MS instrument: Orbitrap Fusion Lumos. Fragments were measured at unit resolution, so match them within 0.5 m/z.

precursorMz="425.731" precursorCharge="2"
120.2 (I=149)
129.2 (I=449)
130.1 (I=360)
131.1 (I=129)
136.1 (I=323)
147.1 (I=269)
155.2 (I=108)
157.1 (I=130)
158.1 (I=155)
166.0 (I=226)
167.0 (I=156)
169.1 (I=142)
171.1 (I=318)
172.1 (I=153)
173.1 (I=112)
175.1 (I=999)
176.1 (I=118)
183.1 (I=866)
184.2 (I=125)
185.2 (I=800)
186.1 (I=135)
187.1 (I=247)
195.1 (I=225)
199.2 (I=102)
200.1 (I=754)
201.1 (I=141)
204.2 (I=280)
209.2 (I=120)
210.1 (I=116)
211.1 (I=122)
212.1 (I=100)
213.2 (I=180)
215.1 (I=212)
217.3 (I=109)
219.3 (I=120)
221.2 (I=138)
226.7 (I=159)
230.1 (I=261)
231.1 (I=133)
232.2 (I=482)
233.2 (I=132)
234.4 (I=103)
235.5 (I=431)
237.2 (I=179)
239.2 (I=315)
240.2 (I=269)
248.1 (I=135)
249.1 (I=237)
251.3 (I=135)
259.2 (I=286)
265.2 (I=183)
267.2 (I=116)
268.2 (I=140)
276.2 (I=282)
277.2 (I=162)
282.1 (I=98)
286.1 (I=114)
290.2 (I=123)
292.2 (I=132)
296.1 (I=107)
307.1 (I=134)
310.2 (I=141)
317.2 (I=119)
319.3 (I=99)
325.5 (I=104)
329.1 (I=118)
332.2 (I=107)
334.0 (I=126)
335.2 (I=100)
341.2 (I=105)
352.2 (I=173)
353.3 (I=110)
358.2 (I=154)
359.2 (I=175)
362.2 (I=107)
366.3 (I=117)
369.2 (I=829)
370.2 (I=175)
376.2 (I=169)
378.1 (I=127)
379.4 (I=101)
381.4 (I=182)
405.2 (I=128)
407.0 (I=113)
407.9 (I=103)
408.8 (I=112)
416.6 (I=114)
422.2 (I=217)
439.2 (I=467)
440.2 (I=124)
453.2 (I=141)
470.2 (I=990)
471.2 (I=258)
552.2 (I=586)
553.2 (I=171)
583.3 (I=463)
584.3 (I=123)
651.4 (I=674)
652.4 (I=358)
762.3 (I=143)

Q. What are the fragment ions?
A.
- 175.1: y1
- 232.2: y2
- 369.2: y3
- 470.2: y4
- 235.5: y4++
- 583.3: y5
- 169.1: b2
- 268.2: b3
- 215.1: y2-NH3
- 370.2: y3 iso1
- 471.2: y4 iso1
- 584.3: y5 iso1

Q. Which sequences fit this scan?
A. (-nh3)-QGVLTHGR
Chance of being right: 99%